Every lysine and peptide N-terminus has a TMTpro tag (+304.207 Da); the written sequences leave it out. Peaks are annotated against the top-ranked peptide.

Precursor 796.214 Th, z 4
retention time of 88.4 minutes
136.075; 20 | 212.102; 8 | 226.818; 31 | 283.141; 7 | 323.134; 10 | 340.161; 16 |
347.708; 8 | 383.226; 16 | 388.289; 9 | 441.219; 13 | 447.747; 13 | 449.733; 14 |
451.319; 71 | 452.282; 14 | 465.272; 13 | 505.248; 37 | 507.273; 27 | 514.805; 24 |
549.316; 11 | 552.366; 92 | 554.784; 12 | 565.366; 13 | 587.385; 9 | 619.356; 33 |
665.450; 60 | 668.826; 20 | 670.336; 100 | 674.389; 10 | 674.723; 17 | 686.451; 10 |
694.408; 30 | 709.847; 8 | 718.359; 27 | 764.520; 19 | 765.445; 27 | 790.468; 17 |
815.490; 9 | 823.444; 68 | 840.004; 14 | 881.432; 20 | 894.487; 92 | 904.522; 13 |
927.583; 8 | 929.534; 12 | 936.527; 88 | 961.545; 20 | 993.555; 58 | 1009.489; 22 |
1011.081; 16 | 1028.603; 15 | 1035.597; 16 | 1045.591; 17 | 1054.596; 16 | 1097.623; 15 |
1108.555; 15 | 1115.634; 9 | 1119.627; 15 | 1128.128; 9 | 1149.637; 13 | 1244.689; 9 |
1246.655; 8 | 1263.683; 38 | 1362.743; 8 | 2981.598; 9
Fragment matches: 451.319 y1, 552.366 y2, 665.450 y3, 764.520 y4, 927.583 y5, 452.282 b1, 565.366 b2, 694.408 b3, 765.445 b4, 894.487 b5, 993.555 b6, 790.468 b9^2, 840.004 b10^2, 904.522 b11^2, 961.545 b12^2, 1011.081 b13^2, 1054.596 b14^2, 1128.128 b15^2, 1045.591 b14-18^2, 587.385 int. PGK, 686.451 int. VPGK, 815.490 int. PGKVE, 929.534 int. PGKVEN, 136.075 Imm-Y
Sequences that fit:
1) FIEAEVPGKVENVSFYVLTK - 99%
PTMs: only the fixed ones | Formula: C131[13C]21H240N26[15N]6O40 | Theoretical neutral mass: 3180.8256 Da | Explained intensity: 44% | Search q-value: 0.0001 | Protein: MotA/TolQ/ExbB proton channel domain-containing protein (Bd1168, Q6MNS0) | Residues: 53-72 | Order not shown by the fragments: P7-K9

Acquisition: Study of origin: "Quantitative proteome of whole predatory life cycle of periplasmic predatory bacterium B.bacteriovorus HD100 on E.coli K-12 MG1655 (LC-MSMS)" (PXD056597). Material from Bdellovibrio bacteriovorus HD100 was analysed. Recorded for this sample: strain: HD100 and K-12 MG1655; material: cell pellet; genotype: wild type; medium: Ca/HEPES buffer. Cleavage enzyme: trypsin. Note that the instrument was Orbitrap Fusion Lumos.